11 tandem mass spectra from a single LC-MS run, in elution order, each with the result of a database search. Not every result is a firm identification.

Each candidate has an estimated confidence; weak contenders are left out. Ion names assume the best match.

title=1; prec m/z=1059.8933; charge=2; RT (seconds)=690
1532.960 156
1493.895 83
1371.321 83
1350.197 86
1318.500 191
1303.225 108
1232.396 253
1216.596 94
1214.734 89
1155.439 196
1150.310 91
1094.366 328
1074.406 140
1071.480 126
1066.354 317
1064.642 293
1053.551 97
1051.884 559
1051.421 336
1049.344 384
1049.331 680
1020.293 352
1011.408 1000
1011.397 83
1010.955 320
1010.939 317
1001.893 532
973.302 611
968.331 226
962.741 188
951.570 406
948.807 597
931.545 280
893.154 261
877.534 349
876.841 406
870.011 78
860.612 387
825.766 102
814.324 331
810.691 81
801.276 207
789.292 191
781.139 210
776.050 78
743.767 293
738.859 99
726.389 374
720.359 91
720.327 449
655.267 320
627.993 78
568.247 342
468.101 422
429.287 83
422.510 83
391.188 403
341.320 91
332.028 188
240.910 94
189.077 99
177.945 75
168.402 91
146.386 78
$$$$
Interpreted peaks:
* 391.188 = y3 +SER
* 801.276 = y7
* 1318.500 = b13
* 655.267 = b7-H2O
Possible peptides:
  GDVEGSQSQDEGEGS[Phospho]GESER (50%)
  GDVEGSQSQDEGEGSGES[Phospho]ER (5%)
  none of these (45%)
The doubt is over which residue is modified.
Measured neutral mass: 2117.772 Da

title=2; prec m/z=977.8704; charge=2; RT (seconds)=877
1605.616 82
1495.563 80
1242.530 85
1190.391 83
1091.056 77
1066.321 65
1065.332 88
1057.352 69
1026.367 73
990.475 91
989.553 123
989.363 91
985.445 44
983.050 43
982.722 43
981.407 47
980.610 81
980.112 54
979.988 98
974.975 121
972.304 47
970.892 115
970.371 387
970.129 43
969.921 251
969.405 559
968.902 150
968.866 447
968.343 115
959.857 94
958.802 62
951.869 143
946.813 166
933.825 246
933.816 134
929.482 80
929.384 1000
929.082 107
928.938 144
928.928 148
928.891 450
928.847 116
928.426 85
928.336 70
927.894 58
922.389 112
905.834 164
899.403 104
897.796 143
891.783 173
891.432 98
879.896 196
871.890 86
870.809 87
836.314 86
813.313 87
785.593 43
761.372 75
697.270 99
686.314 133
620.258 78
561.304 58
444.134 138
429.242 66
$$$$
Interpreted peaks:
* 561.304 = y5
* 761.372 = y7 +EA
* 1065.332 = b9
* 1495.563 = b14-H3PO4
* 928.891 = precursor-H3PO4 2+
* 968.866 = precursor-H2O 2+
Possible peptides:
  S[Phospho]KGDS[Phospho]DISDEEAAQQSK (50%)
  S[Phospho]KGDSDIS[Phospho]DEEAAQQSK (35%)
  SKGDS[Phospho]DIS[Phospho]DEEAAQQSK (5%)
The doubt is over which residue is modified.
Measured neutral mass: 1953.726 Da

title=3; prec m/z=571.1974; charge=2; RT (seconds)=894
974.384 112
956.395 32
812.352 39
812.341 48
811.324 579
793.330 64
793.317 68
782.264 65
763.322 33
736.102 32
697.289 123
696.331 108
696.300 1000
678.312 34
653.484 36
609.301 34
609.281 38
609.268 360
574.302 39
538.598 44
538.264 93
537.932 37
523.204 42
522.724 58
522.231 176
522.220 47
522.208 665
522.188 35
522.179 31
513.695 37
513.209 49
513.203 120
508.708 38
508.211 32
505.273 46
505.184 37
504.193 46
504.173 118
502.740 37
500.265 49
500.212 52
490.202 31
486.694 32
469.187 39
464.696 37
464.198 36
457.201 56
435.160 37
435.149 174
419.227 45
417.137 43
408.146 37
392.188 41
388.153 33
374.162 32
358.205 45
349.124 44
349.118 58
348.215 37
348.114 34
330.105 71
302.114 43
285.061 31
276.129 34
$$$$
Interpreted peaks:
* 522.231 = y4
* 609.268 = y5 +S
* 696.300 = y6 +S
* 811.324 = y7 +D
* 974.384 = y8 +Y
* 374.162 = y3-NH3
* 793.317 = y7-H2O
* 956.395 = y8-H2O
* 348.114 = b3-H3PO4
* 435.149 = b4-H3PO4
* 522.179 = b5-H3PO4
* 782.264 = b7-H3PO4
* 522.208 = precursor-H3PO4 2+
Possible peptides:
  S[Phospho]YDSSMESR (99%)
Error: +0.7 ppm; Measured neutral mass: 1140.380 Da

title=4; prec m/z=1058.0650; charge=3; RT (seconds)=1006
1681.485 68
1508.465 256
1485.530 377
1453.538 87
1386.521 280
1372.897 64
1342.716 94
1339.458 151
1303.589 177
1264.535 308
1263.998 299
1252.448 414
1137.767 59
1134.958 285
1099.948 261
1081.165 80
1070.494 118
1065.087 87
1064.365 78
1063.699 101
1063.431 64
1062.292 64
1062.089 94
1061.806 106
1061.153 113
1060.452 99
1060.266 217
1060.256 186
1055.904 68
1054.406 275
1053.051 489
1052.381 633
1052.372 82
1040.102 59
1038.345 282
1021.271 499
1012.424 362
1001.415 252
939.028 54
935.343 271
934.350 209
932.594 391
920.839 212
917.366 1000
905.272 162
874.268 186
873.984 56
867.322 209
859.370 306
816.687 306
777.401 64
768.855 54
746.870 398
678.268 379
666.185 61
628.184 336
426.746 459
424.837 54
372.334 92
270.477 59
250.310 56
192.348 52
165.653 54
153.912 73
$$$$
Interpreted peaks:
* 917.366 = y20 2+
* 1055.904 = y22 2+ +YN
* 1134.958 = y24 2+ +AS
* 1263.998 = y28 2+
* 1339.458 = b14
* 1252.448 = b28 2+
* 628.184 = b6-H2O
* 1052.381 = precursor-NH3 3+
Possible peptides:
  SGGNSY[Phospho]GSGGASYNPGSHGGY[Phospho]GGGSGGGSSYQGK (35%)
  SGGNSY[Phospho]GSGGASYNPGSHGGYGGGSGGGSSY[Phospho]QGK (15%)
  none of these (50%)
The doubt is over which residue is modified.
Measured neutral mass: 3171.173 Da

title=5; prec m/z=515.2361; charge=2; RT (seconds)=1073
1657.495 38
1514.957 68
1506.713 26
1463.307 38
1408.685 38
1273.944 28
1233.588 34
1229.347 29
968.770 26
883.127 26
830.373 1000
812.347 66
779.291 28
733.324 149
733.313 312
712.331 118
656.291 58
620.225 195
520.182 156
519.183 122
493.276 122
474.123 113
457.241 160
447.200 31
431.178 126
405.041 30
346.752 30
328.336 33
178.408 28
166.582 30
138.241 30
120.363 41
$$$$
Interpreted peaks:
* 519.183 = y3 +Y[Phospho]EK
* 620.225 = y4 +T
* 733.313 = y5 +L
* 830.373 = y6 +P
* 812.347 = y6-H2O
* 493.276 = b5-H2O
Possible peptides:
  QAPLTY[Phospho]EK (99%)
Error: -0.3 ppm; Measured neutral mass: 1028.458 Da

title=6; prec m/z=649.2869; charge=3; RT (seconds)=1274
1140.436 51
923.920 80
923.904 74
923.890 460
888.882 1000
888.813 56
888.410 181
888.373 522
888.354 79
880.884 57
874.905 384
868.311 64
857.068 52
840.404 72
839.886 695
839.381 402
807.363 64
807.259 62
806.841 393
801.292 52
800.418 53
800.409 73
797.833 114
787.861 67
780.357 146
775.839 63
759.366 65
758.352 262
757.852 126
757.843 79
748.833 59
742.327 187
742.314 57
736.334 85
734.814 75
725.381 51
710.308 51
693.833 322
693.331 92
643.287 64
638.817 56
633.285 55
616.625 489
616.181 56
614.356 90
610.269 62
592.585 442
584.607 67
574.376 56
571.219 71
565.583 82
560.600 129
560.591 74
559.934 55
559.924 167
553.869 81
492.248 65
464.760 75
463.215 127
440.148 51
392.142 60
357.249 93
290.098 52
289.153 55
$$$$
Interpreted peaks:
* 357.249 = y3 +PLK
* 614.356 = y6 +GAE
* 800.418 = y8 +GE
* 464.760 = y9 2+ +K
* 742.314 = y14 2+
* 806.841 = y15 2+ +E
* 888.373 = y16 2+ +Y
* 592.585 = y16 3+
* 923.890 = y17 2+ +A
* 463.215 = b4
* 725.381 = y7-H2O
* 693.331 = y14-H3PO4 2+
* 757.852 = y15-H3PO4 2+
* 797.833 = y15-H2O 2+
* 839.381 = y16-H3PO4 2+
* 874.905 = y17-H3PO4 2+
* 616.625 = precursor-H3PO4 3+
* 643.287 = precursor-H2O 3+
* 839.886 = y16-H3PO4 2+ isotope
* 888.882 = y16 2+ isotope
Possible peptides:
  VAYEGS[Phospho]DSEKGEGAEPLK (45%)
  VAYEGSDS[Phospho]EKGEGAEPLK (45%)
The doubt is over which residue is modified.
Measured neutral mass: 1944.839 Da

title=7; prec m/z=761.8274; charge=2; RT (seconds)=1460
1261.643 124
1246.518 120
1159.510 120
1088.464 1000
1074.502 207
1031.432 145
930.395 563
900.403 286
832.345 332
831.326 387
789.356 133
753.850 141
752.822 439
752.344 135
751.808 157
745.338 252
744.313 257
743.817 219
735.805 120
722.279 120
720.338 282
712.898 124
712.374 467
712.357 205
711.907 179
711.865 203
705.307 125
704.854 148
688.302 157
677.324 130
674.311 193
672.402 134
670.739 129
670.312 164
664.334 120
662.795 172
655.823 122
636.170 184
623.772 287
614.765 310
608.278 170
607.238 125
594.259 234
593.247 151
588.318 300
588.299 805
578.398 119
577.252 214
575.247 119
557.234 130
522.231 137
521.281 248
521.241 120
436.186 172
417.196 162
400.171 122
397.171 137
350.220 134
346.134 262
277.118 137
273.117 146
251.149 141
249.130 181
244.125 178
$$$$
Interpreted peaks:
* 588.299 = y5
* 831.326 = y6 +Y[Phospho]
* 930.395 = y7 +V
* 1031.432 = y8 +T
* 1088.464 = y9 +G
* 1159.510 = y10 +A
* 1246.518 = y11 +S
* 623.772 = y11 2+
* 277.118 = b2 +EF
* 593.247 = b6
* 244.125 = y2-NH3
* 614.765 = y11-H2O 2+
* 688.302 = y12-H2O 2+
* 346.134 = b3-H2O
* 575.247 = b6-H2O
* 674.311 = b7-H2O
* 752.822 = precursor-H2O 2+
Possible peptides:
  EFSAGTVY[Phospho]PETNK (99%)
Error: +0.9 ppm; Measured neutral mass: 1521.640 Da

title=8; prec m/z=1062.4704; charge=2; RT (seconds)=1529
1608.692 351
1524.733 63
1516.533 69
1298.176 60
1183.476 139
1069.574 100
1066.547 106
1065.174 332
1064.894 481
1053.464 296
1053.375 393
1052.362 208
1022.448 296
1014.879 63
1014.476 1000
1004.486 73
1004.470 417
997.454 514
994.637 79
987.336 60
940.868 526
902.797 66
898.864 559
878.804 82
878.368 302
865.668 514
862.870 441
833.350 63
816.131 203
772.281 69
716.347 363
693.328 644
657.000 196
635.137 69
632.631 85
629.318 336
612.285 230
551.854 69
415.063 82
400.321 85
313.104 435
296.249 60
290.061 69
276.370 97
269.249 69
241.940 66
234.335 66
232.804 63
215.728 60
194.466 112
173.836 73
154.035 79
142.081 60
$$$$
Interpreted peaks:
* 878.368 = y8
* 1608.692 = y15
* 629.318 = b6
* 716.347 = b7 +S
* 612.285 = b6-NH3
* 1053.464 = precursor-H2O 2+
Possible peptides:
  MQAGQISVQSSEPSS[Phospho]PEPGK (30%)
  MQAGQISVQSSEPS[Phospho]SPEPGK (15%)
  MQAGQISVQS[Phospho]SEPSSPEPGK (10%)
  none of these (45%)
The doubt is over which residue is modified.
Measured neutral mass: 2122.926 Da

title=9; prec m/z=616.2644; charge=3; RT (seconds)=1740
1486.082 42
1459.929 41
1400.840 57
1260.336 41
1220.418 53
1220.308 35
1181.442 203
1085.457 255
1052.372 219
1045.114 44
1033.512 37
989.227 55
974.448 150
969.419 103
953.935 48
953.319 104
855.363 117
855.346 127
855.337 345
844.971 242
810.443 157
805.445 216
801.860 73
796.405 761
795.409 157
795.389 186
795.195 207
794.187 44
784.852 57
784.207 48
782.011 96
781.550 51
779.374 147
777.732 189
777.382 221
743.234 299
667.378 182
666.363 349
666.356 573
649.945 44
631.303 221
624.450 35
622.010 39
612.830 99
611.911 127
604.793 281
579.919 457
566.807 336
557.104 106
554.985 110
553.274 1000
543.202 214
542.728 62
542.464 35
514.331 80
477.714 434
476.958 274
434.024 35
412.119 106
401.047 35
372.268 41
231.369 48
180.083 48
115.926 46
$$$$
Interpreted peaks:
* 553.274 = y4
* 666.356 = y5 +L
* 795.409 = y6 +E
* 953.319 = b7
* 1052.372 = b8 +V
* 1181.442 = b9 +E
* 777.382 = y6-H2O
* 855.337 = b7-H3PO4
* 477.714 = b8-H3PO4 2+
Possible peptides:
  ALRS[Phospho]DSY[Phospho]VELSQYR (45%)
  ALRSDS[Phospho]Y[Phospho]VELSQYR (25%)
  ALRS[Phospho]DS[Phospho]YVELSQYR (15%)
The doubt is over which residue is modified.
Measured neutral mass: 1845.771 Da

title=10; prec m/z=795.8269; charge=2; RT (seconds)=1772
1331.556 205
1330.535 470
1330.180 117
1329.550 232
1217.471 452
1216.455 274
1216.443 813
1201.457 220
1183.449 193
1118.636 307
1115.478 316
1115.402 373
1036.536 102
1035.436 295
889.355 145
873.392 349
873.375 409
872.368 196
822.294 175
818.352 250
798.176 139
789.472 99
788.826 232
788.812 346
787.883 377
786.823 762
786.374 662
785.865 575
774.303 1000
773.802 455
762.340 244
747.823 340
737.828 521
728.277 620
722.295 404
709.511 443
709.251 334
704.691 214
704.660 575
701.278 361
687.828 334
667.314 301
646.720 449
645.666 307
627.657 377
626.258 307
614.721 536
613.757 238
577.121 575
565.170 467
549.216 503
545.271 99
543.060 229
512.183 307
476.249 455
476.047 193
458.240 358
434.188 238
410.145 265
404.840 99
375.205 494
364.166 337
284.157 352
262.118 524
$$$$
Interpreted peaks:
* 434.188 = y4
* 549.216 = y5 +D
* 872.368 = y8 +VSH
* 1115.402 = y9 +Y[Phospho]
* 1216.455 = y10 +T
* 1329.550 = y11 +L
* 722.295 = y12 2+ +N
* 262.118 = b2 +FN
* 375.205 = b3 +L
* 476.249 = b4 +T
* 818.352 = b6 +Y[Phospho]V
* 458.240 = b4-H2O
* 701.278 = b5-H2O
* 786.823 = precursor-H2O 2+
Possible peptides:
  FNLTY[Phospho]VSHDGDDK (99%)
Error: -0.4 ppm; Measured neutral mass: 1589.639 Da

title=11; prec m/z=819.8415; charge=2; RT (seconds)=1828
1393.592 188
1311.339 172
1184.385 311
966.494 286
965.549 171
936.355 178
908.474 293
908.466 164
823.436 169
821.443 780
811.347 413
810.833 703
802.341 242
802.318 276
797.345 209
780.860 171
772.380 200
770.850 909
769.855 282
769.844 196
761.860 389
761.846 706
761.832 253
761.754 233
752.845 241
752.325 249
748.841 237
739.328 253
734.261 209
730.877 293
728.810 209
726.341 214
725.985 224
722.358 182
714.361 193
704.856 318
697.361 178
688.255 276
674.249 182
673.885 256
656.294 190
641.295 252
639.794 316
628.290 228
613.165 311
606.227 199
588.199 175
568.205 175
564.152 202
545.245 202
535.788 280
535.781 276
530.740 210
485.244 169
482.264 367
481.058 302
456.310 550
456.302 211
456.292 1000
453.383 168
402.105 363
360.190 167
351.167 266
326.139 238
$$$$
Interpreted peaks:
* 456.292 = y4
* 821.443 = y7 +PHM
* 908.474 = y8 +S
* 628.290 = y11-H2O 2+
* 770.850 = precursor-H3PO4 2+
* 810.833 = precursor-H2O 2+
Possible peptides:
  S[Phospho]PTS[Phospho]PTSPHMPALR (25%)
  S[Phospho]PT[Phospho]SPTSPHMPALR (15%)
  S[Phospho]PTSPT[Phospho]SPHMPALR (10%)
  none of these (50%)
The doubt is over which residue is modified.
Measured neutral mass: 1637.668 Da

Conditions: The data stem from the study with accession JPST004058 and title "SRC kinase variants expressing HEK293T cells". This one is from Homo sapiens. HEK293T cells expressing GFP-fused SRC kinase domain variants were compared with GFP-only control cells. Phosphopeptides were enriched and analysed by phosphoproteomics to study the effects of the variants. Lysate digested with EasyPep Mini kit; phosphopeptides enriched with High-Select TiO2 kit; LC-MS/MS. Conditions of this sample: strain: HEK293T; material: cell lysate; extract: TiO2 phosphopeptide enrichment. Proteins were proteolysed with trypsin.